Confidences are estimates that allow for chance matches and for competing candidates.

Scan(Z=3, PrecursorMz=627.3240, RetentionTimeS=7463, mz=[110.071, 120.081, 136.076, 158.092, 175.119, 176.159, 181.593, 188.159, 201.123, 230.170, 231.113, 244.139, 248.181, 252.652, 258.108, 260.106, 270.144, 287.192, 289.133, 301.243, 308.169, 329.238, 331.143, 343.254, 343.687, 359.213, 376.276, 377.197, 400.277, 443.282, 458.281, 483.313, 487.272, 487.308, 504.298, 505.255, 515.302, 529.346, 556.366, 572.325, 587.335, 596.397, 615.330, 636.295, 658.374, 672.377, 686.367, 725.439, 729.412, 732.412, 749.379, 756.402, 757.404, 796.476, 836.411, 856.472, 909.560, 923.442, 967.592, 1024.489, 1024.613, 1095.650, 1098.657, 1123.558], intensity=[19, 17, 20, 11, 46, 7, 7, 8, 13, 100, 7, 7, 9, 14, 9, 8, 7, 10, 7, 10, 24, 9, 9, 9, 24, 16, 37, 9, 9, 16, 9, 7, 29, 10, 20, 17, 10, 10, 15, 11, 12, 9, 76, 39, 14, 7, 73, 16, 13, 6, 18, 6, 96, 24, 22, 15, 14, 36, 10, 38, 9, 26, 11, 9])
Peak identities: y1 +R = 175.12, y3 +AM = 377.20, y4 +Q = 505.26, y5 +M = 636.30, y6 +I = 749.38, y7 +S = 836.41, y8 +S = 923.44, y9 +T = 1024.49, y10 +V = 1123.56, b1 +[+229.1629]-E = 359.21, b2 +Q = 487.27, b3 +Q = 615.33, b4 +A = 686.37, b5 +A = 757.40, b6 +V = 856.47, y1-NH3 = 158.09, y2-NH3 = 289.13, a3 = 587.34, a4 = 658.37, a5 = 729.41, int(VT) = 201.12, int(MQ) = 260.11, int(MQA) = 331.14, whole tag = 230.17
Peptide matches:
1) [+229.1629]-EQQAAVTSSIMQAMR (prob. 0.99)
Modifications: a TMT 6/10/11-plex tag on the N-terminus; Chemical formula: C74[13C]4H135N22[15N]O26S2; Calculated mass: 1878.9495 Da; Precursor mass error: +0.4 ppm; Measured neutral mass: 1878.950 Da

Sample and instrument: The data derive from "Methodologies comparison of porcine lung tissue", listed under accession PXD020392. The analysed material came from Sus scrofa domesticus. Experimental condition: material: lung tissue; tmt mix: control and hydrogen sulfide inhalation lung samples; fraction: fraction 4. Digestion of the proteins employed trypsin. Mass spectrometer: Orbitrap Fusion Lumos. Fragmentation method: HCD.